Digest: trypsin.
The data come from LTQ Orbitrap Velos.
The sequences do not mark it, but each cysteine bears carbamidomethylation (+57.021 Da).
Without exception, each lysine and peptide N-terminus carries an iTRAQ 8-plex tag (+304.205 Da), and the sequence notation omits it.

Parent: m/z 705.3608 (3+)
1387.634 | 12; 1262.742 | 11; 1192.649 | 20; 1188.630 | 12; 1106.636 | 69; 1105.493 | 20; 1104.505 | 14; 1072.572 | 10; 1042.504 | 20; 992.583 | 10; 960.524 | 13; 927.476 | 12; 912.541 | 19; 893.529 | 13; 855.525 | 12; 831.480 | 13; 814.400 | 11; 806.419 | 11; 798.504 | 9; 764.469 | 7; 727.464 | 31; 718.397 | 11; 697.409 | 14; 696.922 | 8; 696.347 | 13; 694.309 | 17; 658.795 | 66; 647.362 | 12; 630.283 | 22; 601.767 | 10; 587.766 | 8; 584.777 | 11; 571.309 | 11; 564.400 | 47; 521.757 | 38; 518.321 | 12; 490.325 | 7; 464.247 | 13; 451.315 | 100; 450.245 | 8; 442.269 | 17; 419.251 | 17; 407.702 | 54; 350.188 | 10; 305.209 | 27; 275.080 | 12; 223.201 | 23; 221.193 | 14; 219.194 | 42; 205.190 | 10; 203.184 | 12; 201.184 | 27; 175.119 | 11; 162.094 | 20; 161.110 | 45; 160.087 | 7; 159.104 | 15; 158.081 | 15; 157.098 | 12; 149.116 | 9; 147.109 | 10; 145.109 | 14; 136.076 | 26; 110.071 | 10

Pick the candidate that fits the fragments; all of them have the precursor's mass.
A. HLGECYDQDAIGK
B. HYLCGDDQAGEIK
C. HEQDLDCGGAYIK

HEQDLDCGGAYIK, option C.

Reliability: 0.99
Assignments: 110.07 = imm. H; 136.08 = imm. Y; 275.08 = internal-CGG; 305.21 = tag ion; 350.19 = b3++; 407.70 = b4++; 442.27 = b1; 451.32 = y1; 464.25 = b5++; 521.76 = b6++; 564.40 = y2; 571.31 = b2; 601.77 = b7++; 630.28 = b8++; 658.80 = b9++; 694.31 = b10++; 727.46 = y3; 798.50 = y4; 814.40 = b4; 855.53 = y5; 912.54 = y6; 927.48 = b5; 1042.50 = b6; 1072.57 = y7; 1387.63 = b10